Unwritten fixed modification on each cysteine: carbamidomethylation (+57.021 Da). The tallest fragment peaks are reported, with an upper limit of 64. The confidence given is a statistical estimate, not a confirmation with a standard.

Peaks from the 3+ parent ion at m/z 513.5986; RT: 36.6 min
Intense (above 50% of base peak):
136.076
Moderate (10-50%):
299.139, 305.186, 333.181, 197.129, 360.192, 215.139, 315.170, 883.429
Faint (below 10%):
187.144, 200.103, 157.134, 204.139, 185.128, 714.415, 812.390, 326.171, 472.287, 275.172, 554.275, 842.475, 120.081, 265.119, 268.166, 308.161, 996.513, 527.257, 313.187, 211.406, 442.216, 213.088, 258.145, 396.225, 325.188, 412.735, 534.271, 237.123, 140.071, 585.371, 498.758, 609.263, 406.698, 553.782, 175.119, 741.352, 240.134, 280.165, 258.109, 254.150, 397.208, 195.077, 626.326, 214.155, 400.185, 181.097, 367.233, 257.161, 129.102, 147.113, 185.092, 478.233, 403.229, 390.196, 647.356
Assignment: ETLAQIAADVHDQK
Assignment confidence: very high
Formula: C65H107N19O24 | Calculated mass: 1537.7736 Da | Precursor mass error: +0.2 ppm | Share of listed intensity explained: 20% | Backbone bonds with an ion: 9 of 13 | Neutral mass: 1537.774 Da
Ion assignments: 129.102 -> y1-H2O, 147.113 -> y1, 213.088 -> b2-H2O, 257.161 -> y2-H2O, 258.145 -> y2-NH3, 275.172 -> y2, 326.171 -> b3-H2O, 390.196 -> y3, 397.208 -> b4-H2O, 406.698 -> y7^2+, 442.216 -> y8^2+, 498.758 -> y9^2+, 527.257 -> y4, 553.782 -> y10-H2O^2+, 554.275 -> y10-NH3^2+, 626.326 -> y5, 741.352 -> y6, 812.390 -> y7, 883.429 -> y8, 996.513 -> y9

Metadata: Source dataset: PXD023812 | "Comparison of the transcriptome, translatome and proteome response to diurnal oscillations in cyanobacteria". Taxonomy: Synechocystis sp. PCC 6803 substr. GT-I. Sample details: strain: PCC 6803 substrain GT-I; material: cells; medium: BG-11; setting: turbidostat photobioreactor, artificial day-night light regime, 7% CO2. Digest: trypsin. How were the spectra acquired? On Q Exactive HF, using HCD.